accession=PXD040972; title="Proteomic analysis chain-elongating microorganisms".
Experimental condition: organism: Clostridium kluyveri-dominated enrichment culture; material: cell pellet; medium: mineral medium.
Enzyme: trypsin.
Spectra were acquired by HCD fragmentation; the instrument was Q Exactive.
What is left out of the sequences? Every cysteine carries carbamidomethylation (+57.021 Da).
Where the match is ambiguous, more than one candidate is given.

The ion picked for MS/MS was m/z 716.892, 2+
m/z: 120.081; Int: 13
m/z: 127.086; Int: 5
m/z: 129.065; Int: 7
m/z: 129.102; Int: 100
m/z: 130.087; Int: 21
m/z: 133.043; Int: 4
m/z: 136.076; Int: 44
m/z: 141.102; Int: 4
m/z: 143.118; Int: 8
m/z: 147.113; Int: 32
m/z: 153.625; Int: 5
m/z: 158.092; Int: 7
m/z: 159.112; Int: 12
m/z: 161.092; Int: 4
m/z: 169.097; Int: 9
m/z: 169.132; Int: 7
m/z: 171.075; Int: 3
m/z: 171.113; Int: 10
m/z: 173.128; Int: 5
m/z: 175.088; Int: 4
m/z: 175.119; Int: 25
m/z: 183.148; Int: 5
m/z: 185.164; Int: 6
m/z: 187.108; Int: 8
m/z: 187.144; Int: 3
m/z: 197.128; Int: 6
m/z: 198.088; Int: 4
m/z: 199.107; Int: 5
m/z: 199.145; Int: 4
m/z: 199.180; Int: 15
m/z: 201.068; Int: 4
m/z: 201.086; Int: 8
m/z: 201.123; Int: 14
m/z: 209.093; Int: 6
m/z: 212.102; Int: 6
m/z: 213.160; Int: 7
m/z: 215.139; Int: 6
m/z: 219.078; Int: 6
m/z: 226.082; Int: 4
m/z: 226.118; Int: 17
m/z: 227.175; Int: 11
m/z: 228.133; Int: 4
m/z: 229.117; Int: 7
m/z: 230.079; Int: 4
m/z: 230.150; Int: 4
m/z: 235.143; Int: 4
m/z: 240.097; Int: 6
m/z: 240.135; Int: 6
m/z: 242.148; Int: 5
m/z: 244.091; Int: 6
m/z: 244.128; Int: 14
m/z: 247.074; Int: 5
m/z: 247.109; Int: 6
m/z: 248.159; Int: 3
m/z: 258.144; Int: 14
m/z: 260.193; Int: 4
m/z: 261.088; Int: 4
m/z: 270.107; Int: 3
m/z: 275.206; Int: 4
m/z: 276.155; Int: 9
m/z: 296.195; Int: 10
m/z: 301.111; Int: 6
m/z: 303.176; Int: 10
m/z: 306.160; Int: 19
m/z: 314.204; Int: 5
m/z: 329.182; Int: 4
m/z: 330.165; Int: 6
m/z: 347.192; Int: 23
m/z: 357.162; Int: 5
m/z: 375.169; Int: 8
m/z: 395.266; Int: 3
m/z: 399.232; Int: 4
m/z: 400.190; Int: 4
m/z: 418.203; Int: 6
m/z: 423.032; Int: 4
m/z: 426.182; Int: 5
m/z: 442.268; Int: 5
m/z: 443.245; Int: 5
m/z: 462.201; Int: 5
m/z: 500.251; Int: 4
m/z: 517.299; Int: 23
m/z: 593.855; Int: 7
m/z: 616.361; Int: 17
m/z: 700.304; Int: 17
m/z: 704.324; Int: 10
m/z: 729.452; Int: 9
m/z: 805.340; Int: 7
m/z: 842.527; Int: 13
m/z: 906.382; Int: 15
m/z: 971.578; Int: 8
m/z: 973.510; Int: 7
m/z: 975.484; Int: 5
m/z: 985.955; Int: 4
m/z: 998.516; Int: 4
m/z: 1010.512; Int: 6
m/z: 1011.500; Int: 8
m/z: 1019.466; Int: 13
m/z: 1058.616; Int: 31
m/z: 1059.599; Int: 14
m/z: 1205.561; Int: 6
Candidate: MN[Deamidated]KSELIVGIAEK (very high)
Formula: C62H109N15O21S
Cleavages seen: 11 of 12
Precursor neutral mass: 1431.769 Da
Stretches of unproven order: M1-N2
Annotation: y1 = 147.113, y2 = 276.155, y3 = 347.192, y5 = 517.299, y6 = 616.361, y7 = 729.452, y8 = 842.527, y9 = 971.578, y10 = 1058.616, y11^2 = 593.855, b2 = 247.074, b3 = 375.169, b4 = 462.201, b6 = 704.324, b9 = 973.510, y1-H2O = 129.102, y1-NH3 = 130.087, y2-H2O = 258.144, y3-H2O = 329.182, y3-NH3 = 330.165, y4-H2O = 442.268, y4-NH3 = 443.245, b3-H2O = 357.162, a2 = 219.078, internal GIA = 242.148